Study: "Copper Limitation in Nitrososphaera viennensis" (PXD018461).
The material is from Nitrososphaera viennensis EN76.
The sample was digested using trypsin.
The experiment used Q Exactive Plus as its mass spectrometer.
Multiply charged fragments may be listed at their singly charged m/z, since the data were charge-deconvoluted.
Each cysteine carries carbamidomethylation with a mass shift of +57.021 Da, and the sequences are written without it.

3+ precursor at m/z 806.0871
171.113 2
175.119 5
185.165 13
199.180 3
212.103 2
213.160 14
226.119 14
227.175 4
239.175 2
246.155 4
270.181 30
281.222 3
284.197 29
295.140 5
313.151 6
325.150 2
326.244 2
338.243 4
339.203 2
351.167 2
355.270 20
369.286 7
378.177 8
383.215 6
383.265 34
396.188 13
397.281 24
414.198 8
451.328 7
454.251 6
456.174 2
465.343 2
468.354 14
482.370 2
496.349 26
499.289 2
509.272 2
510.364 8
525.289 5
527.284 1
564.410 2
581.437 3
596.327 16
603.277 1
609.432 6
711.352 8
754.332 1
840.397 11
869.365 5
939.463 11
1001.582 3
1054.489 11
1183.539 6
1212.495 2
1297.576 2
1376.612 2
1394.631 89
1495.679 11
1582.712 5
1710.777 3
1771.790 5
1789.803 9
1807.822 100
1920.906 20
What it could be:
1. VLGLILPGASTPNEDVEDAAAHAR: 99%
Molecular formula: C104H170N30O36
Calculated mass: 2415.2394 Da
Intensity explained: 87%
Source protein: NH(3)-dependent NAD(+) synthetase (nadE, A0A060HL98)
Species: Nitrososphaera viennensis
Stretches of unproven order: V1-L2, G8-A9
Peak labels:
  175.119 y1
  246.155 y2
  383.215 y3
  454.251 y4
  525.289 y5
  596.327 y6
  711.352 y7
  840.397 y8
  939.463 y9
  1054.489 y10
  1183.539 y11
  1297.576 y12
  1394.631 y13
  1495.679 y14
  1582.712 y15
  1710.777 y17
  1807.822 y18
  1920.906 y19
  213.160 b2
  270.181 b3
  383.265 b4
  496.349 b5
  609.432 b6
  1376.612 y13-H2O
  1789.803 y18-H2O
  185.165 a2
  355.270 a4
  468.354 a5
  581.437 a6
  171.113 int(LG)
  199.180 int(LI-CO)
  212.103 int(PN)
  226.119 int(PGA)
  227.175 int(LI)
  284.197 int(LGL)
  295.140 int(TPN-H2O)
  313.151 int(TPN)
  339.203 int(LPGA)
  397.281 int(LGLI)
  414.198 int(PGAST)
  456.174 int(PNED)